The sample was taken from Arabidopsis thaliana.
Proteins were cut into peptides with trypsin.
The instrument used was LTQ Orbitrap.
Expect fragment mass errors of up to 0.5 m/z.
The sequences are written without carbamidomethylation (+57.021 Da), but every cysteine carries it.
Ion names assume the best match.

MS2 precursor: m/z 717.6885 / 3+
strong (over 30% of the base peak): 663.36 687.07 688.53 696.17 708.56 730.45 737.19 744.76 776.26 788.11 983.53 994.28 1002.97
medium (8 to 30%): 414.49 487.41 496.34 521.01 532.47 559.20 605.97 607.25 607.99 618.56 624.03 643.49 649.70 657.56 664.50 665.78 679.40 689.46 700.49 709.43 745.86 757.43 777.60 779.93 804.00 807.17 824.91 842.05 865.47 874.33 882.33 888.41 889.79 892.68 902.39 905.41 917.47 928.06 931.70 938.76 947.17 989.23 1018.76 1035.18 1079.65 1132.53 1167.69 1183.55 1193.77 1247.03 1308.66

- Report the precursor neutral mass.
  By the relation M = (m/z − 1.00728) × 3, M is 2150.044 Da.

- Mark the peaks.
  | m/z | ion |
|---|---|
| 559.20 | b(11) 2+ |
| 624.03 | b(12) 2+ |
| 663.36 | y(5) |
| 664.50 | y(5) iso1 |
| 688.53 | b(13) 2+ |
| 744.76 | b(14) 2+ |
| 776.26 | y(6) |
| 824.91 | b(15) 2+ |
| 888.41 | y(7)-NH3 |
| 905.41 | y(7) |
| 917.47 | b(9) |
| 1002.97 | b(18) 2+ |

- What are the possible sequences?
  VSSSEAKVESLEELCQDLK - near certain, 99%

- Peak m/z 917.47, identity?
  mz=917.47; ion=b(9); description=the first 9 residues (VSSSEAKVE), charge 1+

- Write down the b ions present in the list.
  b9, b11, b12, b13, b14, b15 and b18.

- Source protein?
  Trans-Golgi network-localized SYP41-interacting protein 1 (TNO1, F4I9A2), residues 1390 to 1408; it is shared, with other genes numbering 3.

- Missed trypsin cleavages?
  Missed after K7; count 1.